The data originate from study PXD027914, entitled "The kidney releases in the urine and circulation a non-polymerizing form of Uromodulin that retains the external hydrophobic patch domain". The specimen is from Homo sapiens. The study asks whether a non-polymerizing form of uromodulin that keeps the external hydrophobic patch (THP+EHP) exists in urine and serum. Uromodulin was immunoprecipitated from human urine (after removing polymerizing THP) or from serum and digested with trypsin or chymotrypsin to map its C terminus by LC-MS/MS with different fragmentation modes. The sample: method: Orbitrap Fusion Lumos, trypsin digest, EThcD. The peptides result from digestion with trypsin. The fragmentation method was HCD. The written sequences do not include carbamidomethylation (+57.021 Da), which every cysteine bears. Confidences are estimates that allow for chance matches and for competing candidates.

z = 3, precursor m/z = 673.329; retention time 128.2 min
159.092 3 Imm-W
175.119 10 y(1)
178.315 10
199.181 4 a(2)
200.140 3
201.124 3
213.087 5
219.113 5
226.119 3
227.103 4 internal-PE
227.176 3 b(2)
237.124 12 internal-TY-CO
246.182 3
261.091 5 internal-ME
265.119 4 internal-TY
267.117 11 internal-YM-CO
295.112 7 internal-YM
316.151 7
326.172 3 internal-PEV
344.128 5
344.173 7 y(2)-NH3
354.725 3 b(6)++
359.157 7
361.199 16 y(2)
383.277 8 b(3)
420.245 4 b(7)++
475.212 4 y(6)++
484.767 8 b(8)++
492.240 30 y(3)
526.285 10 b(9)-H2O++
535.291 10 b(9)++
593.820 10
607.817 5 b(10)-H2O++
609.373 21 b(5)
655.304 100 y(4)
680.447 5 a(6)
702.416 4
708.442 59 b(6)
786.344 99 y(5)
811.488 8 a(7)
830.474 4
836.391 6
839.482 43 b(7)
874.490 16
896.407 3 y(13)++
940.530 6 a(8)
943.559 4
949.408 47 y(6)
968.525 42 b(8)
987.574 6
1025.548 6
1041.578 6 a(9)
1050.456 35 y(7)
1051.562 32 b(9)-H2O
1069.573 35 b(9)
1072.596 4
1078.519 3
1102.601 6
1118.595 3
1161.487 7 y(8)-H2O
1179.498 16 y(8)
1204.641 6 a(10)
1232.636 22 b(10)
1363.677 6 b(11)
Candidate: ILRPEVMETYMYMWR
Est. probability: 0.99
Could also be: none
Elemental formula: C92H140N22O23S3
Monoisotopic mass: 2016.9624 Da
Backbone bonds with an ion: 12 of 14
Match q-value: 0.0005
Taxon: Homo sapiens
Precursor neutral mass: 2016.965 Da